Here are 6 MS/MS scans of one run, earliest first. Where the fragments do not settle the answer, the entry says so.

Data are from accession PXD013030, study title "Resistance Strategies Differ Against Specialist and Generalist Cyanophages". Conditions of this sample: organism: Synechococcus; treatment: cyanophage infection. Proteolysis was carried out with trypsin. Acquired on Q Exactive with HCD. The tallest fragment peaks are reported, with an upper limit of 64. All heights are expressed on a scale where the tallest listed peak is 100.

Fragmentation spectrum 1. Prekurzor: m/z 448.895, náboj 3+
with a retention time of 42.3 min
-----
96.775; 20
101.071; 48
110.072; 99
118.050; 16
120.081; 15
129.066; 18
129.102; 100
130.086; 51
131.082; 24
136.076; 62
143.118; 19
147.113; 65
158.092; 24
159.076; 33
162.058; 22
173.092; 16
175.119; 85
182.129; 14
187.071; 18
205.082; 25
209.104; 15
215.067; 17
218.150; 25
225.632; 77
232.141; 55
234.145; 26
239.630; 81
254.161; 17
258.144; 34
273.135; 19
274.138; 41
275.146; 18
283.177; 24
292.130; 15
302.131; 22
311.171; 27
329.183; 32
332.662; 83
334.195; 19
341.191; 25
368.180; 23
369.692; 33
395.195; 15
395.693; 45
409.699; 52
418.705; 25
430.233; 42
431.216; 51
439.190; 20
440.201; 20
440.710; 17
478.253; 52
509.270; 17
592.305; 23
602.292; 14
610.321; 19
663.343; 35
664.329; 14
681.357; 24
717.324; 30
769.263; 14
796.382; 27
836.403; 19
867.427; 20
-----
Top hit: RPSHADATYQAK (0.99)
Modifications: none | Bonds covered: 9 of 11 | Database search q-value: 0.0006 | Observed mass: 1343.663 Da | Specificity: one end was not made by the enzyme
Ions assigned: y1-H2O 129.102, imm H 110.072, b6(2+) 332.662, b4(2+) 239.630, y1 147.113, imm Y 136.076, b4 478.253, b8-H2O(2+) 409.699, y1-NH3 130.086, imm Q 101.071, y6-H2O 663.343, internal AD-CO 159.076, y3-NH3 329.183, y7 796.382, y2 218.150, b8(2+) 418.705, b3 341.191, y6 681.357, y5-H2O 592.305, b7(2+) 368.180, y8 867.427, b8 836.403, y5 610.321, b5(2+) 275.146, internal AD 187.071, b2 254.161, y4 509.270, internal AT 173.092, internal HA 209.104, internal YQ 292.130

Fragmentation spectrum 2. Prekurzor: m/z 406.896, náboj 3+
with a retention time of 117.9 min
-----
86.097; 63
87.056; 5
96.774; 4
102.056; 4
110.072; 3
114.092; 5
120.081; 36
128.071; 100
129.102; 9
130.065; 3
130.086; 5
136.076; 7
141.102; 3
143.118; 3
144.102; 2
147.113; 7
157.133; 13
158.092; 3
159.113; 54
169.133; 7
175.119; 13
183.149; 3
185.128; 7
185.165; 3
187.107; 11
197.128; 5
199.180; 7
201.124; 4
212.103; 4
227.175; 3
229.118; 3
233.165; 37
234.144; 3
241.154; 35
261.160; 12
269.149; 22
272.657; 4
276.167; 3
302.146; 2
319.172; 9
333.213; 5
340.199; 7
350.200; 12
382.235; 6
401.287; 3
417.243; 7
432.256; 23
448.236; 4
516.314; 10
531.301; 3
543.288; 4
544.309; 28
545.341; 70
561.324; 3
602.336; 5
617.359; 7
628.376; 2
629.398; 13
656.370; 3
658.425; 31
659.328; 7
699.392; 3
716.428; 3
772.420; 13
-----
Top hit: SVFIIDPNK(+58.01)K (0.75)
Observed mass: 1217.666 Da
Ions assigned: imm L/I 86.097, a2 159.113, imm F 120.081, y4 544.309, b7 772.420, b2 187.107, y1-H2O 129.102, y1 147.113, y5 659.328, y2 333.213, imm N 87.056, y1-NH3 130.086, y4(2+) 272.657

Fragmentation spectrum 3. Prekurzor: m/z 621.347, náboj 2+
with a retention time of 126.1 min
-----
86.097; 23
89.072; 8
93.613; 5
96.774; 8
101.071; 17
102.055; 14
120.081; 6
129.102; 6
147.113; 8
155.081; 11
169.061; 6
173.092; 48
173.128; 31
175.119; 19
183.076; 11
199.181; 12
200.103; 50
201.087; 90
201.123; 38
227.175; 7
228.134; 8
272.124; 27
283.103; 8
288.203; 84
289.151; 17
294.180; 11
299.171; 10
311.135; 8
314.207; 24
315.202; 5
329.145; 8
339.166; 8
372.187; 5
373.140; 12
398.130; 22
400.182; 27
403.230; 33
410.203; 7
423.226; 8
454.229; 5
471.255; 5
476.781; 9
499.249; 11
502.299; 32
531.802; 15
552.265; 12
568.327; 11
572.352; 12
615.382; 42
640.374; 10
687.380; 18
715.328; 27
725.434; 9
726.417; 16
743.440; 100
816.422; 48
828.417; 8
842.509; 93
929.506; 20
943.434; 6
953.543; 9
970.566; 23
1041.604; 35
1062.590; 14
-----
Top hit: no peptide assigned
Observed mass: 1240.679 Da

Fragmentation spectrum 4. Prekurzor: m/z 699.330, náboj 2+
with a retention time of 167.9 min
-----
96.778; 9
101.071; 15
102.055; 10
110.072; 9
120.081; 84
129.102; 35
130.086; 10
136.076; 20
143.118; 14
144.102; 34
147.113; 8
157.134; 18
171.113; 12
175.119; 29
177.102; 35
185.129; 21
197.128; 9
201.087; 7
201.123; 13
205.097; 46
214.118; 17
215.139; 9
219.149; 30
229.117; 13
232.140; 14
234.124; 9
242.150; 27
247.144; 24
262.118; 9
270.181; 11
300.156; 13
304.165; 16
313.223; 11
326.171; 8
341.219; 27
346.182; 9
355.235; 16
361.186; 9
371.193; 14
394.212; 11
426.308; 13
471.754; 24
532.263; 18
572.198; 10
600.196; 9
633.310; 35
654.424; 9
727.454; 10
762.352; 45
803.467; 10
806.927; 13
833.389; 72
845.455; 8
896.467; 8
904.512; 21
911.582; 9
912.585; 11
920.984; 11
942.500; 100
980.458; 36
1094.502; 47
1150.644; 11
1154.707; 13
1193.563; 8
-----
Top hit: GFVNFAETWNGR (0.90)
Modifications: none | Bonds covered: 10 of 11 | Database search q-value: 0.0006 | Observed mass: 1396.645 Da | Specificity: one end was not made by the enzyme
Ions assigned: imm F 120.081, y7 833.389, y9 1094.502, b2 205.097, y6 762.352, y8 980.458, y5 633.310, a2 177.102, y1 175.119, y4 532.263, b3 304.165, y2 232.140, imm E 102.055, y3 346.182, internal FVN 361.186, y10 1193.563

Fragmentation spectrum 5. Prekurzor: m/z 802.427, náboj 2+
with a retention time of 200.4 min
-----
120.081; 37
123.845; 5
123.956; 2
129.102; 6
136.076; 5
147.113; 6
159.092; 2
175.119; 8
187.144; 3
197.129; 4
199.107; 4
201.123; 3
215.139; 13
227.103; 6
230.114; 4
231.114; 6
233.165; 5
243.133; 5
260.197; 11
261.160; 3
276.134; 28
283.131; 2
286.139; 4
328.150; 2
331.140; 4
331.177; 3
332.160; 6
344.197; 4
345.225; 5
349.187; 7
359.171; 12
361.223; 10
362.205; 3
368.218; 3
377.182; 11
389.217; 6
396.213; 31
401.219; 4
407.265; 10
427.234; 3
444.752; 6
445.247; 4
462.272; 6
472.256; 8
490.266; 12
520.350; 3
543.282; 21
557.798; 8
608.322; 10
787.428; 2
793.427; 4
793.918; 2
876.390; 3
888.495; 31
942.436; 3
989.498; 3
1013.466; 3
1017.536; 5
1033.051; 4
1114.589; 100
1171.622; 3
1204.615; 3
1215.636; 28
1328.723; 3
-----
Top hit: AGFITPEPGFLEGLR (0.50); else AGFITPEPGFLEGIR (0.50)
These differ only by I and L, which have the same mass.
Observed mass: 1602.839 Da
Ions assigned for the leading candidate: y10 1114.589, imm F 120.081, y8 888.495, y11 1215.636, b3 276.134, internal IT 215.139, b5 490.266, y11(2+) 608.322, a4 361.223, b5-H2O 472.256, y10(2+) 557.798, y1 175.119, b4 389.217, internal PE 227.103, a5 462.272, y8(2+) 444.752, internal FI-CO 233.165, internal LE 243.133, y3 345.225, y8(2+)+i 445.247, parent-H2O(2+) 793.427, internal TP 199.107, internal FIT-H2O 344.197, internal IT-H2O 197.129, internal FI 261.160, internal IT-CO 187.144, internal FIT 362.205, y12 1328.723, parent-NH3(2+) 793.918, internal TPE 328.150

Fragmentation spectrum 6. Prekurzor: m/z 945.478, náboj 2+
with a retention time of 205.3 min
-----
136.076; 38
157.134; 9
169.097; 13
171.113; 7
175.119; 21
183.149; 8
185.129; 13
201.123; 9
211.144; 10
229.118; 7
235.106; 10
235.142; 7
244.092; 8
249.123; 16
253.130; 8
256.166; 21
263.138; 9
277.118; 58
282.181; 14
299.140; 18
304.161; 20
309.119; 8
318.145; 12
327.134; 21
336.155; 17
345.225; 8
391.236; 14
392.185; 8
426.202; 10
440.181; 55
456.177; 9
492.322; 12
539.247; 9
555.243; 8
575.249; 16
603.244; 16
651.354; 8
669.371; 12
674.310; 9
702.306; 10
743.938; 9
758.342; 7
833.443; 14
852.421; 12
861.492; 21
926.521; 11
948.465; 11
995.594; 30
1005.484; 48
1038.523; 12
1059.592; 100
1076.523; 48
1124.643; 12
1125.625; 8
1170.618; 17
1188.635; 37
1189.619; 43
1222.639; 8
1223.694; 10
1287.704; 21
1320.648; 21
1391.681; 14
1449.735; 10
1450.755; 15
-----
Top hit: FEYYVEPTPIM(+15.99)LPFK (0.99)
Modifications: oxidation on M11 | Bonds covered: 8 of 14 | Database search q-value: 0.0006 | Observed mass: 1888.941 Da | Specificity: one end was not made by the enzyme
Ions assigned: y9 1059.592, b2 277.118, b3 440.181, y10+i 1189.619, imm Y 136.076, y10 1188.635, y9-CH4SO 995.594, y7 861.492, y11 1287.704, y10-H2O 1170.618, a4 575.249, a2 249.123, b4 603.244, y12 1450.755, y3 391.236, internal PTPIM(+15.99)L 669.371, y10-CH4SO 1124.643, internal YYV 426.202, y11-CH4SO 1223.694, internal EYY 456.177, y5 651.354, internal EYYV 555.243, internal YVE 392.185